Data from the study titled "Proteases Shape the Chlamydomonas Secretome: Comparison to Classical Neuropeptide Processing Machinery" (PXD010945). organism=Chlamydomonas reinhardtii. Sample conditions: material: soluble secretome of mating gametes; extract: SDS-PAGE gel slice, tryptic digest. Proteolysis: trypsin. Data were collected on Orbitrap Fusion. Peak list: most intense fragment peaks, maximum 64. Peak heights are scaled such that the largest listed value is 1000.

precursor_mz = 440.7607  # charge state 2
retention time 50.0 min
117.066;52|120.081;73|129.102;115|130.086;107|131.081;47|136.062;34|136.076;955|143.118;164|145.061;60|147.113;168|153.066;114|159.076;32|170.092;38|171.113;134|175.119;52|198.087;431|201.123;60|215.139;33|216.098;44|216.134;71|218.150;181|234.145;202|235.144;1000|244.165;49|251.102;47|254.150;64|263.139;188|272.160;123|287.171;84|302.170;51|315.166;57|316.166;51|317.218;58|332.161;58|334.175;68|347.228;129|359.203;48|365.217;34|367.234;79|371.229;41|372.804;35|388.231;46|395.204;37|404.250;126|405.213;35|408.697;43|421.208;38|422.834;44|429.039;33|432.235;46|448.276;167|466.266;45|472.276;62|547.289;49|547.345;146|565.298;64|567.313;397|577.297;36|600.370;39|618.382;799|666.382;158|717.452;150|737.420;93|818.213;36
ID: YVAVTLSK
Estimated confidence: 0.99
Could also be: -
Molecular formula: C41H69N9O12 | Theoretical neutral mass: 879.5066 Da | Mass error: +0.3 ppm | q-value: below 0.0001 | From protein: peptidylprolyl isomerase (CHLRE_10g417500v5, A0A2K3D8X0) | Neutral mass: 879.507 Da | Residues the ladder does not order: none
Fragment ions:
117.066;52 <?>|120.081;73 <?>|129.102;115 <y1-H2O>|130.086;107 <y1-NH3>|131.081;47 <?>|136.062;34 <?>|136.076;955 <immonium Y>|143.118;164 <int VA-CO>|145.061;60 <?>|147.113;168 <y1>|153.066;114 <?>|159.076;32 <?>|170.092;38 <?>|171.113;134 <int VA>|175.119;52 <?>|198.087;431 <?>|201.123;60 <int VT>|215.139;33 <int TL>|216.098;44 <?>|216.134;71 <y2-H2O>|218.150;181 <?>|234.145;202 <y2>|235.144;1000 <a2>|244.165;49 <?>|251.102;47 <?>|254.150;64 <int AVT-H2O>|263.139;188 <b2>|272.160;123 <int AVT>|287.171;84 <?>|302.170;51 <int TLS>|315.166;57 <?>|316.166;51 <b3-H2O>|317.218;58 <?>|332.161;58 <?>|334.175;68 <b3>|347.228;129 <y3>|359.203;48 <?>|365.217;34 <?>|367.234;79 <?>|371.229;41 <int VAVT>|372.804;35 <?>|388.231;46 <?>|395.204;37 <?>|404.250;126 <?>|405.213;35 <?>|408.697;43 <?>|421.208;38 <?>|422.834;44 <?>|429.039;33 <?>|432.235;46 <?>|448.276;167 <y4>|466.266;45 <?>|472.276;62 <?>|547.289;49 <?>|547.345;146 <y5>|565.298;64 <?>|567.313;397 <?>|577.297;36 <?>|600.370;39 <y6-H2O>|618.382;799 <y6>|666.382;158 <?>|717.452;150 <y7>|737.420;93 <?>|818.213;36 <?>